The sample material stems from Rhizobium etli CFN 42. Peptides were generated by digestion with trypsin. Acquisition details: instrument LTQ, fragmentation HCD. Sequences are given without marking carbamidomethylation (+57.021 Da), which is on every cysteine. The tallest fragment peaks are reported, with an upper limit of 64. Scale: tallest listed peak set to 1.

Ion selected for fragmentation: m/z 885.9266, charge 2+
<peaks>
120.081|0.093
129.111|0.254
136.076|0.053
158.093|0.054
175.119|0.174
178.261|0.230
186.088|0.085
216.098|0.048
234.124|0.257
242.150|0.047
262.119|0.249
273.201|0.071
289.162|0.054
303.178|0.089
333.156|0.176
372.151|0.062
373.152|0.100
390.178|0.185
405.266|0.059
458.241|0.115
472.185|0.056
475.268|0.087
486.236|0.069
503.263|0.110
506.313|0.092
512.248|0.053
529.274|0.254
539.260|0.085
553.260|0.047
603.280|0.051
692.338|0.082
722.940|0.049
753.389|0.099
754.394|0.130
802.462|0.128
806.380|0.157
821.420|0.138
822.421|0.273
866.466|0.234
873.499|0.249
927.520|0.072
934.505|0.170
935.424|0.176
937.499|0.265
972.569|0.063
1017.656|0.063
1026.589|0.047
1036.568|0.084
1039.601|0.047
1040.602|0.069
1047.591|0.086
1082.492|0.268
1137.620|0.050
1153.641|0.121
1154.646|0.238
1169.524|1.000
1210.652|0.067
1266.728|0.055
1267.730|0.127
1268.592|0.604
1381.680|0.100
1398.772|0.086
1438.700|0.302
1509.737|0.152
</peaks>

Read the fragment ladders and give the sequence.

Given a precursor m/z of 885.9266 and a charge of 2+, the neutral mass equals 1769.839 Da.

Reading from the C-terminal end, the y series starts at water plus a proton (19.018):
y1 175.119: +156.101 = R
y(n) 303.178: +128.059 = possibly Q, or A + G
y(n) 529.274: +226.096 = possibly E + P
y(n) 692.338: +163.064 = Y
y(n) 806.380: +114.042 = N
y(n) 935.424: +129.044 = E
y(n) 1082.492: +147.068 = F
y(n) 1169.524: +87.032 = S
y(n) 1268.592: +99.068 = V
y(n) 1381.680: +113.088 = L/I
y(n) 1438.700: +57.020 = G
y(n) 1509.737: +71.037 = A
From the final y ion to the full peptide (MH+): 261.11 = possibly F + N

b series, read from the N-terminus, beginning at a proton (1.007):
b2 262.119: +261.112 = possibly F + N
b3 333.156: +71.037 = A
b4 390.178: +57.022 = G
b5 503.263: +113.085 = L/I

Partial sequence: [gap 261.112]AGLVSFENY[gap 226.096][gap 128.059]R. L stands for leucine or isoleucine, which have the same mass.

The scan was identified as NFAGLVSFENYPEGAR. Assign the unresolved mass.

Gap 261.112 -> NF (261.111)
Gap 226.096 -> PE (226.095)
Gap 128.059 -> GA (128.059)
Peptide mass: 1769.837 Da (calculated).

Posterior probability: 99%
Fragment annotation: 120.081 [immonium F]; 136.076 [immonium Y]; 158.093 [y1-NH3]; 175.119 [y1]; 234.124 [a2]; 242.150 [int(AGL)]; 262.119 [b2]; 303.178 [y3]; 333.156 [b3]; 373.152 [b4-NH3]; 390.178 [b4]; 475.268 [a5]; 486.236 [b5-NH3]; 503.263 [b5]; 512.248 [y5-NH3]; 529.274 [y5]; 692.338 [y6]; 806.380 [y7]; 935.424 [y8]; 1082.492 [y9]; 1169.524 [y10]; 1268.592 [y11]; 1381.680 [y12]; 1438.700 [y13]; 1509.737 [y14]